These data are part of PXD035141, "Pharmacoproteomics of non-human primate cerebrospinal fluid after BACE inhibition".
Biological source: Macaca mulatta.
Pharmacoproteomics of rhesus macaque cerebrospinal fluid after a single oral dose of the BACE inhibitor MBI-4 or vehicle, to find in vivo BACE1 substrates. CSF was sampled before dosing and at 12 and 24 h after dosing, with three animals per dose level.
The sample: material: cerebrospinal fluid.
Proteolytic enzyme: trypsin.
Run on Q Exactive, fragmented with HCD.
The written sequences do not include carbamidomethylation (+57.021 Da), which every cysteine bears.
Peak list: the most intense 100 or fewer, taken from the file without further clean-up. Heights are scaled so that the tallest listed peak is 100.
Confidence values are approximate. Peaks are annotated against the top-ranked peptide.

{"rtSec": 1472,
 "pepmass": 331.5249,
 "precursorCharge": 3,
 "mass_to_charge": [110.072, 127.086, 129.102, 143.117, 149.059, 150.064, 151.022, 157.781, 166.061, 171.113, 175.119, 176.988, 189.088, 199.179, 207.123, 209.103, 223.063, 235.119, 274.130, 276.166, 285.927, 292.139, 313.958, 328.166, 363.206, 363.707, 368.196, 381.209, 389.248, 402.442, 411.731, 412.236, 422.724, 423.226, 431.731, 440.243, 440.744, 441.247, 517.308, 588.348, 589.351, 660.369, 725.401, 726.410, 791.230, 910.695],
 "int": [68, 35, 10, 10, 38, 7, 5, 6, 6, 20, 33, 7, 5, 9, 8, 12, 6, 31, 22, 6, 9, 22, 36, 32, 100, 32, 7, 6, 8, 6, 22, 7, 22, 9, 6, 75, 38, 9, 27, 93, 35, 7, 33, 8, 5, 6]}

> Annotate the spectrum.
- imm H, 110.072
- a2, 143.117
- b2, 171.113
- y1, 175.119
- internal PH-CO, 207.123
- internal HA, 209.103
- internal PH, 235.119
- y2, 276.166
- internal GPH, 292.139
- y6++, 363.206
- y6++ isotope, 363.707
- y3, 389.248
- y7++, 411.731
- y7++ isotope, 412.236
- y8-NH3++, 431.731
- y8++, 440.243
- y8++ isotope, 440.744
- y8++ 2nd isotope, 441.247
- y4, 517.308
- y5, 588.348
- y5 isotope, 589.351
- y6, 725.401
- y6 isotope, 726.410

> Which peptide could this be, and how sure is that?
LGPHAQLTR 99%

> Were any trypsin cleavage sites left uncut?
Zero.

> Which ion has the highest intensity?
m/z 363.206 corresponds to y6++, i.e. the last 6 residues (HAQLTR), charge 2+.